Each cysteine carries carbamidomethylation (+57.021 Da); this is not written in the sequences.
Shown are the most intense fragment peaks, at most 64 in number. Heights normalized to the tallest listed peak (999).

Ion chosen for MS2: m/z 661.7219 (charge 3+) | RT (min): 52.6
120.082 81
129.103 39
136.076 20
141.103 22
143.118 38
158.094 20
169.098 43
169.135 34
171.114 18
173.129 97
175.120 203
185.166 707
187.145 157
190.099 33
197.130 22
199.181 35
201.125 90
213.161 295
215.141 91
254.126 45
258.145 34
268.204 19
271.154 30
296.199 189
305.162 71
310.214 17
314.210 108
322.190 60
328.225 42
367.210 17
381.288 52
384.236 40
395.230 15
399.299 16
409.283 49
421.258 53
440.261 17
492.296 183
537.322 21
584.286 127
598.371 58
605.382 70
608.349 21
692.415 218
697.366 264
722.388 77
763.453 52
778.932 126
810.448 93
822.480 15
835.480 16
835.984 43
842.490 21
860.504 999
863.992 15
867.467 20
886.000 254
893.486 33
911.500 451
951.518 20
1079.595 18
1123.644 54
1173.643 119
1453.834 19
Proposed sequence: LVTLLNRPTDPASLAVFR [99%]
Backbone bonds with an ion: 13 of 17 | From protein: Vitamin K-dependent gamma-carboxylase (GGCX, P38435) | Position in protein: 51-68
Ions assigned:
  175.120 y1
  322.190 y2
  421.258 y3
  492.296 y4
  605.382 y5
  692.415 y6
  763.453 y7
  860.504 y8
  1173.643 y11
  722.388 y13++
  778.932 y14++
  835.480 y15++
  886.000 y16++
  213.161 b2
  314.210 b3
  1123.644 b10
  158.094 y1-NH3
  305.162 y2-NH3
  842.490 y8-H2O
  296.199 b3-H2O
  409.283 b4-H2O
  822.480 b16-H2O++
  185.166 a2
  141.103 int(PA-CO)
  143.118 int(AV-CO)
  169.098 int(PA)
  171.114 int(AV)
  173.129 int(VT-CO)
  187.145 int(TL-CO)
  197.130 int(TL-H2O)
  201.125 int(VT)
  215.141 int(TL)
  271.154 int(NR)
  310.214 int(TLL-H2O)
  328.225 int(TLL)
  384.236 int(LNR)
  120.082 imm(F)

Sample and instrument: Biological source: Homo sapiens. Enzyme: trypsin. Fragmentation = HCD.